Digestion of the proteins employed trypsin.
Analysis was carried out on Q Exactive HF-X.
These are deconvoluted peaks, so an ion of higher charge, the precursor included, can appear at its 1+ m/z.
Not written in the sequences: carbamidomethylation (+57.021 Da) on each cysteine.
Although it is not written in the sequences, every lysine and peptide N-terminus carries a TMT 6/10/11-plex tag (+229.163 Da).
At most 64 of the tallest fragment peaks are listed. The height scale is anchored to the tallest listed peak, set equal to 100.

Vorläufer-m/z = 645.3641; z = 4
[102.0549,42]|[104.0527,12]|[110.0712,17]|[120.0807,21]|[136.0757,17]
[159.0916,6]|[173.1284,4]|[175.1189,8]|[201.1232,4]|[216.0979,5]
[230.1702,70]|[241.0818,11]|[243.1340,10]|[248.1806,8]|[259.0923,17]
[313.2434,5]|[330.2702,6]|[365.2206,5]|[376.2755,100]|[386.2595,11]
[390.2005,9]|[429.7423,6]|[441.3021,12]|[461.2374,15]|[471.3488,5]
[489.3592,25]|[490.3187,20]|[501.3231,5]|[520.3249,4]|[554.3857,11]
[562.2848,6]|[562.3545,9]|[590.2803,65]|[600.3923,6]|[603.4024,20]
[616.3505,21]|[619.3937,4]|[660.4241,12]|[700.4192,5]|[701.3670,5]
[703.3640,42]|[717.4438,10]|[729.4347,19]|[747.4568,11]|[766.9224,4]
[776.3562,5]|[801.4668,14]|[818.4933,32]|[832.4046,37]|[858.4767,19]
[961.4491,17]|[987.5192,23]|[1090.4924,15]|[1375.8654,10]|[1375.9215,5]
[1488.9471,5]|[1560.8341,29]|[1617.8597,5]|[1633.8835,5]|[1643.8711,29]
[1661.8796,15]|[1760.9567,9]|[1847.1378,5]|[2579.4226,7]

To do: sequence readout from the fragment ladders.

The precursor at m/z 645.3641, charge 4+, has a neutral mass of 2577.427 Da.

Reading the y ions from the C-terminus, with water plus a proton (19.018) as the start:
y1 376.2755: +357.2577 = K(+229.16)
y2 489.3592: +113.0837 = L/I
y3 603.4024: +114.0432 = N
y4 717.4438: +114.0414 = N
y5 818.4933: +101.0495 = T
y 1375.8654: +557.3721 = an open gap
y 1488.9471: +113.0817 = L/I
What remains between the final y ion and the whole peptide (MH+)? 1089.49 = an open gap

The b ions, taken from the N-terminus, build up from a proton (1.007):
b1 390.2005: +389.1932 = C(+57.02) with the terminal +229.16
b2 461.2374: +71.0369 = A
b3 590.2803: +129.0429 = E
b4 703.3640: +113.0837 = L/I
b5 832.4046: +129.0406 = E
b6 961.4491: +129.0445 = E
b7 1090.4924: +129.0433 = E
b9 1560.8341: +470.3417 = a mass that would fit K(+229.16) + L/I
b10 1661.8796: +101.0455 = T
b11 1760.9567: +99.0771 = V

From b 1560.8341, y 1375.8654 and the neutral mass: 357.26 = K(+229.16)

CAELEEELKTVTNNLK, calculated mass 2577.429 Da, is the peptide that was matched. The masses do not tell L from I, so that choice is not read from the ladders.

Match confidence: high, 99%
Peaks accounted for: 376.28 y1 | 230.17 whole tag | 590.28 b3 | 703.36 b4 | 102.05 immonium E | 832.40 b5 | 818.49 y5 | 1560.83 b9 | 1643.87 b10-H2O | 489.36 y2 | 603.40 y3 | 729.43 internal EELK | 961.45 b6 | 259.09 internal EE | 1090.49 b7 | 1661.88 b10 | 461.24 b2 | 801.47 y5-NH3 | 241.08 internal EE-H2O | 717.44 y4 | 243.13 internal EL | 1375.87 y8 | 390.20 b1 | 1760.96 b11 | 600.39 internal ELK | 562.28 a3 | 471.35 y2-H2O | 1633.88 a10 | 1488.95 y9 | 216.10 internal TN | 700.42 y4-NH3 | 173.13 internal TV-CO | 201.12 internal TV